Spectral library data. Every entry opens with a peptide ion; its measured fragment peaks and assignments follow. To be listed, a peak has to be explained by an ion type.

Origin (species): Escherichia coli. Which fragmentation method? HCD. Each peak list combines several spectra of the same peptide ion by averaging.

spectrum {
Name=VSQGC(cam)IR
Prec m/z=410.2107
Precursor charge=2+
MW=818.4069
86.097	71 [immonium L/I]
101.071	40 [immonium Q]
112.087	17 [immonium R-NH3]
157.109	4 [y1-H2O]
158.092	13 [y1-NH3]
159.113	38 [a2]
169.097	11 [b2-H2O]
175.119	100 [y1]
187.108	26 [b2]
198.087	4 [internal-SQ-H2O]
216.098	15 [internal-SQ]
288.203	8 [y2]
352.164	8 [y6-NH3 2+]
360.677	7 [y6 2+]
401.206	12 [precursor-H2O 2+]
448.234	6 [y3]
505.255	66 [y4]
616.287	14 [y5-NH3]
633.314	55 [y5]
702.335	9 [y6-H2O]
703.322	8 [y6-NH3]
720.346	80 [y6]
}
Certainty: 0.99